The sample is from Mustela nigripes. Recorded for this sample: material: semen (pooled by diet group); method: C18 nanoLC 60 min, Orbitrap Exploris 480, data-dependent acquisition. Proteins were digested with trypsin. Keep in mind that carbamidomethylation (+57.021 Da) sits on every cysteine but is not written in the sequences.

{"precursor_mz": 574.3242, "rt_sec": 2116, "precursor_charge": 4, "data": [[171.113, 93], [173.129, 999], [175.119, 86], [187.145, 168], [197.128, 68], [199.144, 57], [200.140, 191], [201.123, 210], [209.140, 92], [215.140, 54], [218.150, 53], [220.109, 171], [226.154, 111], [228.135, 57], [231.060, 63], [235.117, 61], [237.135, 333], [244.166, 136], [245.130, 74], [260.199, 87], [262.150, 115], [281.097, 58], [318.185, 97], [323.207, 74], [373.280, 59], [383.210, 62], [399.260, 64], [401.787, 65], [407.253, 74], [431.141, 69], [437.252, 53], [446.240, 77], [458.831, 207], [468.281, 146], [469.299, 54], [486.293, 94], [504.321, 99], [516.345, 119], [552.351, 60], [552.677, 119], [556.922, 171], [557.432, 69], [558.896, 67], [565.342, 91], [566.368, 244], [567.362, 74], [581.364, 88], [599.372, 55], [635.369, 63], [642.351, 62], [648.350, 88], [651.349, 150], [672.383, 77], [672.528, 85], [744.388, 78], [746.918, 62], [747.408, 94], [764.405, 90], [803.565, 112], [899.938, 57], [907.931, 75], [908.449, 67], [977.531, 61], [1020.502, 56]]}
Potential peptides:
1. RLHIDEILSHSWLQPPKPK (highly likely)
PTMs: none
Elemental formula: C106H168N30O27
Calculated monoisotopic mass: 2293.2695 Da
Precursor mass error: -0.8 ppm
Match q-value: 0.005
Precursor neutral mass: 2293.268 Da
Residues whose order the peaks leave open: R1-H3, I4-D5, I7-S11, L13-Q14, P15-K17, P18-K19
Assignments:
| m/z | ion |
|---|---|
| 244.166 | y(2) |
| 566.368 | y(5) |
| 407.253 | b(3) |
| 635.369 | b(5) |
| 318.185 | b(5)^2 |
| 764.405 | b(6) |
| 651.349 | b(11)^2 |
| 744.388 | b(12)^2 |
| 226.154 | y(2)-H2O |
| 642.351 | b(11)-H2O^2 |